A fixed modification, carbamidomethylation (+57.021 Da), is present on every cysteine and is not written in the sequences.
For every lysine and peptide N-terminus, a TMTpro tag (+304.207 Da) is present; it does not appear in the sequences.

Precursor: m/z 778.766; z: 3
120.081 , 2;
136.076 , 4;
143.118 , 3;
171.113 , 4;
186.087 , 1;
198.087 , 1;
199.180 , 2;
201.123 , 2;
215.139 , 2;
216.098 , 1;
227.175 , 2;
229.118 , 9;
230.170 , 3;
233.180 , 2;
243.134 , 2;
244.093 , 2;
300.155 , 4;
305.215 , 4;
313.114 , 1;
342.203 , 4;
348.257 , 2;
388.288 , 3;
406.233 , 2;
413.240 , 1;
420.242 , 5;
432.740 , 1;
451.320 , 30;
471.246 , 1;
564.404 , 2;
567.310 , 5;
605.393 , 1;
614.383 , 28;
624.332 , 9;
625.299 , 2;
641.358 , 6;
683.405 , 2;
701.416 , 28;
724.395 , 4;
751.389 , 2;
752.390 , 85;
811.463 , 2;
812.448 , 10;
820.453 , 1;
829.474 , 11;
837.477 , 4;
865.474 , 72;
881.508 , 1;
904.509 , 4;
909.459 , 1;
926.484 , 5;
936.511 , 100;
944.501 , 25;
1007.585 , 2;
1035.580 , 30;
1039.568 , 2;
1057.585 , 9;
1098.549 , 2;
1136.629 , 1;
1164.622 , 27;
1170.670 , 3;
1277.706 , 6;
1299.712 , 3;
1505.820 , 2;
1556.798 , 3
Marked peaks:
120.08  F immonium
136.08  Y immonium
143.12  AV-CO internal
171.11  AV internal
186.09  GQ internal
198.09  QS-H2O internal
199.18  LL-CO internal
201.12  VE-CO internal
215.14  EL-CO internal
216.10  QS internal
227.18  LL internal
229.12  VE internal
243.13  EL internal
244.09  DQ internal
300.16  AVE internal
305.22  cleaved tag
342.20  y3-H2O^2
406.23  y4-H2O^2
413.24  LAVE internal
420.24  b1
451.32  y1
471.25  ELLD internal
567.31  b2
614.38  y2
624.33  b3
641.36  y8-H2O^2
683.41  y3-H2O
701.42  y3
724.40  a4
752.39  b4
811.46  y4-H2O
812.45  y4-NH3
829.47  y4
837.48  a5
865.47  b5
926.48  y5-H2O
936.51  b6
944.50  y5
1007.59  a7
1035.58  b7
1039.57  y6-H2O
1057.59  y6
1136.63  a8
1164.62  b8
1170.67  y7
1277.71  b9
1299.71  y8
1505.82  b11
Best candidate: DFGQLAVELLDQSYK
Reliability: 99%
Calculated monoisotopic mass: 2333.2764 Da
Cleavages seen: 14 of 14
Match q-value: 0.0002

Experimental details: The origin of the sample is Rattus norvegicus. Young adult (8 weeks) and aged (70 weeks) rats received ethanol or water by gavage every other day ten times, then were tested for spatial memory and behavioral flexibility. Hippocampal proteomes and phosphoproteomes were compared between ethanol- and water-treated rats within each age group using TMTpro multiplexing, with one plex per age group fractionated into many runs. Sample details: material: hippocampus; time: aged (70 weeks old at start); tmt mix: ethanol gavage and water gavage rats; fraction: 7. Proteins were proteolysed with trypsin. Instrument | Q Exactive HF.